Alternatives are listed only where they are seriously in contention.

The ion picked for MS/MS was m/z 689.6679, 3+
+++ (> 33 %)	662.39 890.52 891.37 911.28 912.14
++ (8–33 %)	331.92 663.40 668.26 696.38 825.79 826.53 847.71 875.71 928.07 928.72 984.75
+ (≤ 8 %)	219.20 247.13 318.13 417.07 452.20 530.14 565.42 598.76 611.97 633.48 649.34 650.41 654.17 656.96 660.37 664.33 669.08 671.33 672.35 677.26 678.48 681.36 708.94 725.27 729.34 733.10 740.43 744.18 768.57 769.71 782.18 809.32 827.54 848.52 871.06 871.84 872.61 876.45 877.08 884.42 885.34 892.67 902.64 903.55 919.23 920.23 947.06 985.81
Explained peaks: 611.97 = y10²⁺; 668.26 = y11²⁺; 725.27 = y12²⁺; 740.43 = y6; 768.57 = y13²⁺; 875.71 = y15²⁺; 911.28 = y16²⁺; 928.72 = b9-H2O; 984.75 = y8 or y17²⁺
Best match: VFAVDSILTHLMC(cam)MQSSK
Conf.: near certain, 99%
Elemental formula: C89H147N23O27S3
Theoretical neutral mass: 2065.9999 Da
Bond coverage: 7 of 17
Source protein: Eukaryotic translation initiation factor 3 subunit 7 (CHLRE_05g242300v5, A0A2K3DSI2)
Protein's organism: Chlamydomonas reinhardtii

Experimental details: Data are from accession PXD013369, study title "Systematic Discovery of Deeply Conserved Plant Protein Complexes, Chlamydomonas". Material from Chlamydomonas reinhardtii was analysed. Recorded for this sample: run type: fraction series; strain: UTEX 2337 (cell wall-less); material: whole cells; extract: nuclear extract (CelLytic PN kit); method: size exclusion fractionation (BioSep-SEC-s4000), Orbitrap Fusion; fraction: 34. Proteins were digested with trypsin. The fragment scans are low resolution (about ±0.5 m/z).